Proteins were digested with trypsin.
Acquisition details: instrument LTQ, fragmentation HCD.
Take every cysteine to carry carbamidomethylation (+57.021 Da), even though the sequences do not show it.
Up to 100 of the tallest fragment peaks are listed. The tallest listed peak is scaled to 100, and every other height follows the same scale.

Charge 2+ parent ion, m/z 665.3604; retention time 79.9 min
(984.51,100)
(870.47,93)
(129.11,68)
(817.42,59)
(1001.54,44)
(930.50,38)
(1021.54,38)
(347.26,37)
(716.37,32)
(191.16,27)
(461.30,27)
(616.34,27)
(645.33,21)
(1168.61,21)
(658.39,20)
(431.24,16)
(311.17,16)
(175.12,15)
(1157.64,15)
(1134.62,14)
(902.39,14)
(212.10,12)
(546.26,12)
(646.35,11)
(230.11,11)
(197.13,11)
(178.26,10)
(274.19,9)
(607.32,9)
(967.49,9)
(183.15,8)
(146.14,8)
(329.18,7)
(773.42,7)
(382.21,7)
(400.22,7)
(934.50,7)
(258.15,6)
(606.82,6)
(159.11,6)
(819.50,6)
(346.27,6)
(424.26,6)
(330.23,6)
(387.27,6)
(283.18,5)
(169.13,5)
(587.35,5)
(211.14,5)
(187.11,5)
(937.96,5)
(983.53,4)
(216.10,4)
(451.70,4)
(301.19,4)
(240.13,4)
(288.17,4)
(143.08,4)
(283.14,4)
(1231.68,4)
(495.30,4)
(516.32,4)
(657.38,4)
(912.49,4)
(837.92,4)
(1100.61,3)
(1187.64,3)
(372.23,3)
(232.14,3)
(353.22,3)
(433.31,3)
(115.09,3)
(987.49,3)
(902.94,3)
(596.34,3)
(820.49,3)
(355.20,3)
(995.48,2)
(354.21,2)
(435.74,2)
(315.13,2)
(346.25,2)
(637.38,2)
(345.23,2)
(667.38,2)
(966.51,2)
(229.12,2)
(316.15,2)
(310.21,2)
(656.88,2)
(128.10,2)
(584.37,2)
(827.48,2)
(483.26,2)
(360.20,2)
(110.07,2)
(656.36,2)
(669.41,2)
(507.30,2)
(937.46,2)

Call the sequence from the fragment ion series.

In neutral form, the 2+ precursor at m/z 665.3604 has a mass of 1328.706 Da.

Reading from the C-terminal end, the y series starts at water plus a proton (19.018):
y1 175.12: +156.10 = R
y2 232.14: +57.02 = G
y3 360.20: +128.06 = Q
y4 431.24: +71.04 = A
y5 546.26: +115.02 = D
y6 645.33: +99.07 = V
y7 716.37: +71.04 = A
y8 817.42: +101.05 = T
y9 930.50: +113.08 = L/I
y10 1001.54: +71.04 = A
y11 1100.61: +99.07 = V
y12 1187.64: +87.03 = S
From the last y ion up to MH+: 142.07 = perhaps A + A

For the b series, read from the N-terminus and start from a proton (1.007):
b2 143.08: +142.07 = perhaps A + A
b3 230.11: +87.03 = S
b4 329.18: +99.07 = V
b5 400.22: +71.04 = A

These singly charged ions give only part of the sequence: <142.07>SVALTAVDAQGR. L stands for leucine or isoleucine, which have the same mass.

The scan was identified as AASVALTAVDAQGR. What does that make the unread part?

Gap 142.07 -> AA (142.074)
Total: 1328.705 Da calculated, 1328.706 Da from the precursor.

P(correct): 0.99
Assigned peaks: y10-NH3 = 984.51, y8 = 817.42, y10 = 1001.54, y9 = 930.50, y7 = 716.37, y6 = 645.33, y4 = 431.24, b4-H2O = 311.17, y1 = 175.12, b3-H2O = 212.10, y5 = 546.26, b3 = 230.11, b4 = 329.18, b5-H2O = 382.21, b5 = 400.22, int. ASV = 258.15, y10-H2O = 983.53, a4 = 301.19, int. ASV-H2O = 240.13, b2 = 143.08, b6-H2O = 495.30, y9-H2O = 912.49, y11 = 1100.61, y12 = 1187.64, a5 = 372.23, y2 = 232.14, a2 = 115.09, b7-H2O = 596.34, int. DAQ = 315.13, b8-H2O = 667.38, y3 = 360.20, prec-H2O++ = 656.36